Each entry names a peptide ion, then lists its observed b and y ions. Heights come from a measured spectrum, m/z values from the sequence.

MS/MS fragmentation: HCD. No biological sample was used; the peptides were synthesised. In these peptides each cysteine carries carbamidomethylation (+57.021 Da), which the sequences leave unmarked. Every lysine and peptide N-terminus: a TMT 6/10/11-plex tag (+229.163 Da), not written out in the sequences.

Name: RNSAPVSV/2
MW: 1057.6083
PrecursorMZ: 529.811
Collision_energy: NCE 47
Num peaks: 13
118.086 220 y1
205.118 270 y2
304.187 10 y3
329.695 480 b4^2+
378.222 999 b5^2+
386.271 110 b1
401.239 40 y4
427.756 100 b6^2+
471.272 30 b7^2+
500.314 60 b2
587.346 180 b3
658.383 370 b4
755.436 60 b5

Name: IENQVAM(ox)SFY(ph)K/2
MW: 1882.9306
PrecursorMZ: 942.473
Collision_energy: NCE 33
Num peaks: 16
343.254 849 b1
376.276 619 y1
472.297 789 b2
586.340 420 b3
619.305 320 y2
714.398 999 b4
766.374 360 y3
813.467 989 b5
853.406 709 y4
884.504 939 b6
1031.539 140 b7
1071.478 320 y6
1118.571 80 b8
1170.547 80 y7
1412.648 70 y9
1541.691 60 y10

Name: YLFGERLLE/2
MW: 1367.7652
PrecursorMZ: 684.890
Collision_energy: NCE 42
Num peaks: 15
148.060 150 y1
261.145 160 y2
393.234 989 b1
498.279 549 b6^2+
506.318 999 b2
530.330 370 y4
554.821 110 b7^2+
611.363 40 b8^2+
653.386 709 b3
659.372 60 y5
710.407 569 b4
716.394 220 y6
839.450 599 b5
863.462 310 y7
976.546 340 y8